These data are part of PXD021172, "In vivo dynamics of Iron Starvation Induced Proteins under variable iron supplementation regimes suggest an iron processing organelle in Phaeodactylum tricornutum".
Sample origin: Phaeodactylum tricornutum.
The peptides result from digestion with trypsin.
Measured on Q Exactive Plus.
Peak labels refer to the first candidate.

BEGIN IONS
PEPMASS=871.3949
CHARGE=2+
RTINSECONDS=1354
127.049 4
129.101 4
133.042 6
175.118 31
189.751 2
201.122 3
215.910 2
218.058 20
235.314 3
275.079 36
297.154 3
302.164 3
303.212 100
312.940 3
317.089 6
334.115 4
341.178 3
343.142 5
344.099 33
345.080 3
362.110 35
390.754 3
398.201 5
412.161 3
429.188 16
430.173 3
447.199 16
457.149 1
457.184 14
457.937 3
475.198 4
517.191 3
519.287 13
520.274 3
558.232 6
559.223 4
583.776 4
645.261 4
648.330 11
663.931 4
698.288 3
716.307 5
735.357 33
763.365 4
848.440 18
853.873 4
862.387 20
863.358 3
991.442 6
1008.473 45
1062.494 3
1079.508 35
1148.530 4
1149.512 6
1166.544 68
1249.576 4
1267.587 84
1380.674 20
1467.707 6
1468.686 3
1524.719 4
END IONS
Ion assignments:
133.04 → a1
175.12 → y1
201.12 → int(SL)
218.06 → b2
275.08 → b3
303.21 → y2
334.12 → a4
344.10 → b4-H2O
362.11 → b4
447.20 → a5
457.18 → b5-H2O
475.20 → b5
519.29 → y4
558.23 → b6-H2O
583.78 → y10++
645.26 → b7-H2O
648.33 → y5
716.31 → b8-H2O
735.36 → y6
848.44 → y7
862.39 → p-H2O++
991.44 → y8-NH3
1008.47 → y8
1062.49 → y9-NH3
1079.51 → y9
1148.53 → y10-H2O
1149.51 → y10-NH3
1166.54 → y10
1249.58 → y11-H2O
1267.59 → y11
1380.67 → y12
1467.71 → y13
1524.72 → y14
Sequence: C(+57.02)GGSLTSAC(+57.02)LSETDKR (0.99)
Theoretical neutral mass: 1740.7771 Da; Share of listed intensity explained: 87%; Cleavages seen: 13 of 15; Protein: Uncharacterized protein (PTTT1_LOCUS23171, A0A8J9S5A5); Position in protein: 27-42; Species: Phaeodactylum tricornutum